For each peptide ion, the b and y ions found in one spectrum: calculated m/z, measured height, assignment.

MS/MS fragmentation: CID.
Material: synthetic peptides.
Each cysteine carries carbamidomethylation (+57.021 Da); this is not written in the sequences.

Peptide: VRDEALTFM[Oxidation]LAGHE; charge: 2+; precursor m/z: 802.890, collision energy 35
	285.1194  62 <y2>
	342.1408  125 <y3>
	371.2037  62 <b3>
	413.1779  125 <y4>
	500.2463  62 <b4>
	526.2620  94 <y5>
	540.2631  62 <b9(2+)>
	571.2834  62 <b5>
	617.7922  62 <y11(2+)>
	632.3237  31 <b11(2+)>
	673.2974  156 <y6>
	675.3057  31 <y12(2+)>
	684.3675  219 <b6>
	729.3639  1000 <b13(2+)>
	753.3563  62 <y13(2+)>
	785.4152  406 <b7>
	820.3658  62 <y7>
	921.4135  156 <y8>
	932.4836  125 <b8>
	1034.4976  62 <y9>
	1079.5190  94 <b9>
	1105.5347  62 <y10>
	1192.6030  156 <b10>
	1234.5773  31 <y11>
	1263.6401  344 <b11>
	1320.6616  250 <b12>

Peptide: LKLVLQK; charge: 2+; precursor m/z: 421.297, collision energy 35
	147.1128  30 <y1>
	242.1863  220 <b2>
	275.1714  20 <y2>
	355.2704  60 <b3>
	364.7551  190 <y6(2+)>
	388.2554  100 <y3>
	454.3388  50 <b4>
	487.3239  170 <y4>
	567.4229  30 <b5>
	600.4079  1000 <y5>
	695.4814  50 <b6>
	728.5029  50 <y6>

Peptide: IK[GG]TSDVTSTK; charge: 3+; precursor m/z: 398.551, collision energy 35
	147.1128  10 <y1>
	218.6237  170 <y4(2+)>
	248.1605  30 <y2>
	268.1579  150 <y5(2+)>
	272.6581  30 <b4(2+)>
	325.6714  40 <y6(2+)>
	330.1716  160 <b5(2+)>
	335.1925  250 <y3>
	356.2292  60 <b2>
	369.1874  30 <y7(2+)>
	379.7058  1000 <b6(2+)>
	419.7113  60 <y8(2+)>
	430.2296  200 <b7(2+)>
	436.2402  880 <y4>
	457.2769  10 <b3>
	473.7456  10 <b8(2+)>
	524.2695  20 <b9(2+)>
	535.3086  100 <y5>
	540.7802  100 <y9(2+)>
	544.3090  20 <b4>
	650.3356  20 <y6>
	659.3359  320 <b5>
	758.4043  90 <b6>

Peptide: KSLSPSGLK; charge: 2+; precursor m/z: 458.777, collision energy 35
	147.1128  30 <y1>
	216.1343  290 <b2>
	260.1969  10 <y2>
	300.6712  60 <b6(2+)>
	317.2183  20 <y3>
	329.2183  160 <b3>
	351.2133  10 <y7(2+)>
	385.7240  20 <b8(2+)>
	394.7292  60 <y8(2+)>
	404.2504  20 <y4>
	416.2504  80 <b4>
	501.3031  140 <y5>
	588.3351  470 <y6>
	657.3566  10 <b7>
	701.4192  1000 <y7>
	770.4407  80 <b8>
	788.4512  120 <y8>

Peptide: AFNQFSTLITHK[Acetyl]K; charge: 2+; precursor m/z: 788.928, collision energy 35
	317.2183  230 <y2>
	333.1557  40 <b3>
	391.2502  30 <y6(2+)>
	454.2773  200 <y3>
	461.2143  60 <b4>
	485.2900  40 <y8(2+)>
	555.3250  730 <y4>
	608.2827  200 <b5>
	622.8535  130 <y10(2+)>
	630.8222  30 <b11(2+)>
	668.4090  520 <y5>
	679.8750  760 <y11(2+)>
	695.3148  60 <b6>
	715.8750  190 <b12(2+)>
	753.4092  250 <y12(2+)>
	781.4930  260 <y6>
	882.5407  310 <y7>
	909.4465  110 <b8>
	969.5728  1000 <y8>
	1022.5306  160 <b9>
	1116.6411  690 <y9>
	1123.5782  40 <b10>
	1244.6997  80 <y10>
	1260.6372  170 <b11>
	1358.7427  50 <y11>
	1430.7427  200 <b12>

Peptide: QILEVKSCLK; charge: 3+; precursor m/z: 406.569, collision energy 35
	318.1809  60 <y5(2+)>
	367.7151  1000 <y6(2+)>
	432.2364  120 <y7(2+)>
	484.2766  40 <b4>
	488.7784  130 <y8(2+)>
	507.2596  90 <y4>
	536.2970  30 <b9(2+)>
	635.3545  10 <y5>

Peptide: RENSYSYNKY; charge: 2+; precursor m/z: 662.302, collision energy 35
	286.1510  30 <b2>
	310.1761  130 <y2>
	325.6483  10 <b5(2+)>
	369.1643  20 <b6(2+)>
	400.1939  30 <b3>
	424.2191  90 <y3>
	450.6960  30 <b7(2+)>
	487.2259  140 <b4>
	507.7174  270 <b8(2+)>
	519.7300  60 <y8(2+)>
	571.7649  360 <b9(2+)>
	584.2513  10 <y9(2+)>
	587.2824  80 <y4>
	650.2892  350 <b5>
	674.3144  30 <y5>
	737.3213  620 <b6>
	837.3777  70 <y6>
	900.3846  1000 <b7>
	1014.4276  960 <b8>
	1038.4528  10 <y8>
	1142.5225  190 <b9>

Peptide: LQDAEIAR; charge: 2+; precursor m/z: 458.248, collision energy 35
	175.1190  20 <y1>
	242.1499  300 <b2>
	246.1561  40 <y2>
	357.1768  100 <b3>
	359.2401  60 <y3>
	401.7063  90 <y7(2+)>
	428.2140  30 <b4>
	488.2827  60 <y4>
	557.2566  20 <b5>
	559.3198  110 <y5>
	670.3406  20 <b6>
	674.3468  1000 <y6>
	741.3777  10 <b7>
	802.4053  30 <y7>

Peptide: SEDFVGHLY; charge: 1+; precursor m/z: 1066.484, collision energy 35
	432.2242  50 <y3>
	489.2456  90 <y4>
	588.3140  40 <y5>
	735.3824  70 <y6>
	772.3260  420 <b7>
	850.4094  80 <y7>
	885.4101  1000 <b8>

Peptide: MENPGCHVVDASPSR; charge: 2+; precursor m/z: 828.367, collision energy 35
	261.0904  20 <b2>
	359.2037  140 <y3>
	375.1333  50 <b3>
	446.2358  160 <y4>
	484.2514  30 <y9(2+)>
	512.7206  30 <b9(2+)>
	517.2729  880 <y5>
	529.2075  20 <b5>
	564.2667  50 <y10(2+)>
	592.7775  160 <y11(2+)>
	632.2998  380 <y6>
	641.3038  810 <y12(2+)>
	689.2382  260 <b6>
	698.3253  1000 <y13(2+)>
	731.3682  370 <y7>
	762.8466  70 <y14(2+)>
	925.3655  220 <b8>
	967.4955  270 <y9>
	1024.4338  170 <b9>
	1127.5262  100 <y10>
	1139.4608  540 <b10>
	1184.5477  70 <y11>
	1210.4979  110 <b11>
	1281.6005  270 <y12>
	1297.5300  110 <b12>
	1395.6434  20 <y13>
	1481.6147  10 <b14>

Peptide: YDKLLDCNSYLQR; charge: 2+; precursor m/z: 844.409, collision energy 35
	303.1775  40 <y2>
	407.1925  70 <b3>
	416.2616  80 <y3>
	454.7128  40 <b7(2+)>
	470.7189  90 <y7(2+)>
	520.2766  320 <b4>
	528.2324  30 <y8(2+)>
	555.2502  30 <b9(2+)>
	579.3250  70 <y4>
	584.7744  170 <y9(2+)>
	633.3607  200 <b5>
	641.3165  30 <y10(2+)>
	666.3569  80 <y5>
	693.3239  60 <b11(2+)>
	705.3639  370 <y11(2+)>
	748.3876  630 <b6>
	757.3532  20 <b12(2+)>
	762.8774  80 <y12(2+)>
	780.3999  290 <y6>
	908.4182  50 <b7>
	940.4305  1000 <y7>
	1022.4612  40 <b8>
	1055.4575  660 <y8>
	1109.4932  20 <b9>
	1168.5415  690 <y9>
	1272.5565  30 <b10>
	1281.6256  250 <y10>
	1385.6406  50 <b11>
	1513.6991  50 <b12>

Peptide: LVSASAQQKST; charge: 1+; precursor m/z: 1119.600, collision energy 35
	458.2609  20 <b5>
	463.2511  30 <y4>
	529.2980  70 <b6>
	591.3097  60 <y5>
	657.3566  140 <b7>
	662.3468  90 <y6>
	749.3788  170 <y7>
	785.4152  420 <b8>
	820.4159  110 <y8>
	907.4479  410 <y9>
	913.5101  380 <b9>
	1000.5422  1000 <b10>
	1006.5164  10 <y10>

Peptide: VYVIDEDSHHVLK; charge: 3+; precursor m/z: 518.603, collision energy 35
	263.1390  100 <b2>
	362.2074  20 <b3>
	475.2915  60 <b4>
	482.7460  10 <y8(2+)>
	496.3242  10 <y4>
	596.8015  190 <y10(2+)>
	598.2725  30 <b10(2+)>
	646.3357  1000 <y11(2+)>
	647.8068  70 <b11(2+)>
	720.4152  30 <y6>
	727.8674  190 <y12(2+)>

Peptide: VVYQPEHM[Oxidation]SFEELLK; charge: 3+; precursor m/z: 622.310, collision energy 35
	199.1441  30 <b2>
	490.2660  10 <b4>
	688.3317  130 <y11(2+)>
	752.3610  40 <y12(2+)>
	833.8927  1000 <y13(2+)>
	883.4269  40 <y14(2+)>